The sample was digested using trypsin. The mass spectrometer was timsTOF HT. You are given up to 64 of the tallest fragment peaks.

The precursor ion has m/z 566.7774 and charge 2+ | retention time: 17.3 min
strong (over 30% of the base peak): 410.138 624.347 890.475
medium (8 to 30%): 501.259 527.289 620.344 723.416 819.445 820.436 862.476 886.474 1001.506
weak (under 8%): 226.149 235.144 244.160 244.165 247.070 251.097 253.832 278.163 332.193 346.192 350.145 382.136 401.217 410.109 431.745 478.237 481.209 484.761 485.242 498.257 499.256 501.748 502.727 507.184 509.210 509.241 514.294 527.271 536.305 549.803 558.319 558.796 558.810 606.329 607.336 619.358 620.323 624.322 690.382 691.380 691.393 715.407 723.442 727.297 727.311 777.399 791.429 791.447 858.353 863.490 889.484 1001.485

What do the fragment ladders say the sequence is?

Precursor m/z 566.7774, charge 2+, neutral mass 1131.540 Da.

Take water plus a proton (19.018) as the start and read the y series from the C-terminus:
y? 527.289: +508.271 = a gap of unknown composition
y? 624.347: +97.058 = P
y? 723.416: +99.069 = V
y? 886.474: +163.058 = Y
y? 1001.506: +115.032 = D
Interval from the last y ion to the full peptide (MH+): 131.04 = M

The b series is read from the N-terminus and starts from a proton (1.007):
b2 247.070: +246.063 = a gap that may be D + M (this step gives no order)
b3 410.138: +163.068 = Y
b4 509.210: +99.072 = V
b? 858.353: +349.143 = a gap that may be W + Y (this step gives no order)
From the final b ion to the full peptide (MH+, water subtracted): 256.18 = tentatively K + K

Across the two ladders, b 858.353 to the complement of y 527.289: 252.09 = a gap that may be D + H (this step gives no order)

Together the steps give MDYVP<252.09><256.18>, with each open stretch written as its mass.

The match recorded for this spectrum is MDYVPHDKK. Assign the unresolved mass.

252.09: HD, 252.086 by calculation
256.18: KK, 256.190 by calculation
Total: 1131.538 Da calculated, 1131.540 Da from the precursor.

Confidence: secure
Peak labels: [(624.35, "y(5)"), (410.14, "b(3)"), (1001.51, "y(8)"), (886.47, "y(7)"), (527.29, "y(4)"), (723.42, "y(6)"), (501.26, "y(8)++"), (247.07, "b(2)"), (481.21, "a(4)"), (350.15, "PHD internal"), (606.33, "y(5)-H2O"), (858.35, "b(7)"), (509.21, "b(4)"), (382.14, "a(3)")]